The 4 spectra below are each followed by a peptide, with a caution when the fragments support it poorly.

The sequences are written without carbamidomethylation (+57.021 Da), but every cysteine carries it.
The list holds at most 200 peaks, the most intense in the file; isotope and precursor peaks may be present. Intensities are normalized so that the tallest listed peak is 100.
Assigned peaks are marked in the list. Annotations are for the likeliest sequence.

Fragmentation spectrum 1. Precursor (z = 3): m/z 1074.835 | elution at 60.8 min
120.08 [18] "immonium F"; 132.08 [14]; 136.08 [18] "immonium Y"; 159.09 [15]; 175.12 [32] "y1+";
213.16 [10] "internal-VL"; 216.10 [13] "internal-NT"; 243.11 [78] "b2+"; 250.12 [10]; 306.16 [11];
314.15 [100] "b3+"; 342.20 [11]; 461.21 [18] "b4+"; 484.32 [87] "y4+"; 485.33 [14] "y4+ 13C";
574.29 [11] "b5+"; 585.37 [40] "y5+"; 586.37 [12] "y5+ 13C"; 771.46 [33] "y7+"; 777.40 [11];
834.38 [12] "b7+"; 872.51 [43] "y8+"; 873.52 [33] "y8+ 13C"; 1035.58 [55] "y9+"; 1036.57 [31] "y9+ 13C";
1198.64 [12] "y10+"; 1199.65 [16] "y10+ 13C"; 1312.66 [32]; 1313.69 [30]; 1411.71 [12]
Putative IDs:
1. NQAFIEMNTEEAANTM(+15.99)VNYYTSVTPVLR (leaning, 80%)
2. NQAFIEM(+15.99)NTEEAANTMVNYYTSVTPVLR (doubtful, 10%)
Organism: Homo sapiens

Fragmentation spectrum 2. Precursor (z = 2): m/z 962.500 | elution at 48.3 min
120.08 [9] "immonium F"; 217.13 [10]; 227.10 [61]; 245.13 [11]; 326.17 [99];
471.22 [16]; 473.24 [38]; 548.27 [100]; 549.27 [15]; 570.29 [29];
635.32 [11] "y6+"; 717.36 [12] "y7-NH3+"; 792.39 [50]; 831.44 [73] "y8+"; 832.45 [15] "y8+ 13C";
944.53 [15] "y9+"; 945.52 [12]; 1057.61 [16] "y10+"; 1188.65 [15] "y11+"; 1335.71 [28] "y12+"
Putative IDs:
1. LAM(+15.99)QEFMILPVGAANFR (fairly confident, 90%)
Theoretical neutral mass: 1922.9747 Da
Bond coverage: 6 of 16
Organism: Homo sapiens
Stretches of unproven order: L1-E5, P10-V11, G12-R17

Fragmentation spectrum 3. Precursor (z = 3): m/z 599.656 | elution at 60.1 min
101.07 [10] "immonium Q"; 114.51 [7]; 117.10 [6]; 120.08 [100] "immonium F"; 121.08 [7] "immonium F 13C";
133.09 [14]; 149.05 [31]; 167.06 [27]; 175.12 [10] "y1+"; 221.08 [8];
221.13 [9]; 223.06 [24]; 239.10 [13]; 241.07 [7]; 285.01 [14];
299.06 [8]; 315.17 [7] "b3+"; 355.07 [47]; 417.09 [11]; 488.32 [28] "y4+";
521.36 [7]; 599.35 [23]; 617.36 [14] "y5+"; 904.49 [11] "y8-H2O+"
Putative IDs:
1. VQSLQATFGTFESILR (fairly confident, 90%)
Theoretical neutral mass: 1795.9468 Da
Bond coverage: 4 of 15
Organism: Homo sapiens
Stretches of unproven order: V1-S3, L4-F11, S13-L15

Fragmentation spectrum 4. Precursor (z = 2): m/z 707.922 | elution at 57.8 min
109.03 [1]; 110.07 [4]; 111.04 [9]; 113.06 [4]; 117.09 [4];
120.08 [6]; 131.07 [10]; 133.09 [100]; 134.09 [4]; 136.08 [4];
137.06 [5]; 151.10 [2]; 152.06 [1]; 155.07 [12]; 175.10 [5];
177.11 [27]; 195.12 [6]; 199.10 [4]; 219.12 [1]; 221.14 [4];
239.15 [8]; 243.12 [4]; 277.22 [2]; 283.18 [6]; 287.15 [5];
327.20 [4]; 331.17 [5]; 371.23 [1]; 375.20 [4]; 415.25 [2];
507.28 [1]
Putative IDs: no confident match

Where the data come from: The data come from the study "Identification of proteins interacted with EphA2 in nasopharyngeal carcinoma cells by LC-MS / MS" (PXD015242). This one is from Homo sapiens. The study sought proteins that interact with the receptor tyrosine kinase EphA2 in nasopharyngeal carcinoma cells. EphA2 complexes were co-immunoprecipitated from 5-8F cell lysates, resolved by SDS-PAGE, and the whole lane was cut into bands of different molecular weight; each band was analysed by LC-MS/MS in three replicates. Proteins were subjected to digestion with trypsin. How were the spectra acquired? On Q Exactive, using HCD.